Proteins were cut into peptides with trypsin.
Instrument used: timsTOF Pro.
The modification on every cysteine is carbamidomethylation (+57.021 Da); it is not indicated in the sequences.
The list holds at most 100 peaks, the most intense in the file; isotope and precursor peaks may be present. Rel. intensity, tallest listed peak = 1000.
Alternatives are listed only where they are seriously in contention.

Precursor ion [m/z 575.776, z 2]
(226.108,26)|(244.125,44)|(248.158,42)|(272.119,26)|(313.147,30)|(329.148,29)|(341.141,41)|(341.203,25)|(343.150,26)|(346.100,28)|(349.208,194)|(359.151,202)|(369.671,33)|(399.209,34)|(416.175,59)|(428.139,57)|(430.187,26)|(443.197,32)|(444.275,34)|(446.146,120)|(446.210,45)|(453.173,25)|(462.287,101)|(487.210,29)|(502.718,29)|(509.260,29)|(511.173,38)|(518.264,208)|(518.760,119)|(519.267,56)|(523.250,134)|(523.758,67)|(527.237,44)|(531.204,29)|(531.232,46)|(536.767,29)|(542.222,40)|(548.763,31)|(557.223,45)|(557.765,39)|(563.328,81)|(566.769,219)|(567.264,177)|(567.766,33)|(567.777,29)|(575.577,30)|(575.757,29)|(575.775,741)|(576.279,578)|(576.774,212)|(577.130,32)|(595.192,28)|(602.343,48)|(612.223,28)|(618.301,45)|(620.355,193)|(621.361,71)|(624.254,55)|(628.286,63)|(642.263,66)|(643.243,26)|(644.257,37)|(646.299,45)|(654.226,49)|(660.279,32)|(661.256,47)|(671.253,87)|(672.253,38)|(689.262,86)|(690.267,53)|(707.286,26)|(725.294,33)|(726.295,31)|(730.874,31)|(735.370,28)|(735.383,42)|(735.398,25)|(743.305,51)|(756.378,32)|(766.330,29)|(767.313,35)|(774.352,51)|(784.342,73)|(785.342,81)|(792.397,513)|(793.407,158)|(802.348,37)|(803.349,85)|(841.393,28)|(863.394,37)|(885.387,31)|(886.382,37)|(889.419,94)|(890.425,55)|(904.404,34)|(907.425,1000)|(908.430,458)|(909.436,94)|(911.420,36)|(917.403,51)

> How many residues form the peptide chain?
Residue count: 11.

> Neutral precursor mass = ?
Take the m/z, subtract 1.00728, multiply what remains by 2, and you get 1149.537 Da.

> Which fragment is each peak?
248.158  y2
349.208  y3
462.287  y4
563.328  y5
620.355  y6
735.383  y7
792.397  y8
907.425  y9
518.264  y10^2
244.125  b2
359.151  b3
416.175  b4
531.204  b5
689.262  b7
802.348  b8
502.718  b10^2
444.275  y4-H2O
602.343  y6-H2O
889.419  y9-H2O
509.260  y10-H2O^2
341.141  b3-H2O
671.253  b7-H2O
784.342  b8-H2O
885.387  b9-H2O
886.382  b9-NH3
443.197  b9-H2O^2
774.352  a8
566.769  parent-H2O^2
575.775  parent^2
576.279  parent^2 M+1
621.361  y6 M+1
672.253  b7-H2O M+1
690.267  b7 M+1
793.407  y8 M+1
890.425  y9-H2O M+1
908.430  y9 M+1
909.436  y9 M+2

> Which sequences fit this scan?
{"DKDGDGTITTK": 0.99}

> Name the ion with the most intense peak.
Identity of m/z 907.425: y9 - the last 9 residues (DGDGTITTK), charge 1+.